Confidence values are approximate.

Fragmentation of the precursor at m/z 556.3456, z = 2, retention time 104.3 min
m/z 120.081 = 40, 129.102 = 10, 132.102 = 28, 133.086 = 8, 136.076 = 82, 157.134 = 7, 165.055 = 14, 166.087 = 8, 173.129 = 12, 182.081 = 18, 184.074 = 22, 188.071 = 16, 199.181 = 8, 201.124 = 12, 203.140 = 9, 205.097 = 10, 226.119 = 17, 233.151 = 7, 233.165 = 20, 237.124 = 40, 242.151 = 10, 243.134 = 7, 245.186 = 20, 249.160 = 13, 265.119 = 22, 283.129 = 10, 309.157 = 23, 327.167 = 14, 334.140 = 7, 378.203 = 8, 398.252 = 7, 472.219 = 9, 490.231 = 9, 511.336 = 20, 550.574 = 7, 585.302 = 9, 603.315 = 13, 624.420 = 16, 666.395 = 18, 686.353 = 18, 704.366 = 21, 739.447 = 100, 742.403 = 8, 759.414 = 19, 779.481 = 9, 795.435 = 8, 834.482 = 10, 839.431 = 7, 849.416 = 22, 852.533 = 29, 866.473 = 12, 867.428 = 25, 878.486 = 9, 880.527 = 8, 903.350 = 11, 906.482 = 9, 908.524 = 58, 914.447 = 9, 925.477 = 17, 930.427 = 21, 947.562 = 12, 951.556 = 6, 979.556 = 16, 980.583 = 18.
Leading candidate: RQIILDLQI 99%
Mods: none
Chemical formula: C50H90N14O14
Precursor error: +0.5 ppm
Protein: Extended synaptotagmin-2 (ESYT2, A0FGR8)
Protein positions: 262-270
Taxon: Homo sapiens
Precursor neutral mass: 1110.677 Da
Peak annotations:
132.102	y1 +I
398.252	b3 +RQI
511.336	b4 +I
624.420	b5 +L
739.447	b6 +D
852.533	b7 +L
980.583	b8 +Q
242.151	y2-H2O
243.134	y2-NH3

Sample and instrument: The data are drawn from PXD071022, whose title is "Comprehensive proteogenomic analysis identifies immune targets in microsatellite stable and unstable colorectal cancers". Sample source (organism): Homo sapiens. Conditions of this sample: material: primary tumor tissue (colon); clinical group: mucinous adenocarcinoma; extract: HLA class I peptides (W6/32 immunoprecipitation). The workflow contained no protease digestion step. Spectra from Orbitrap Ascend.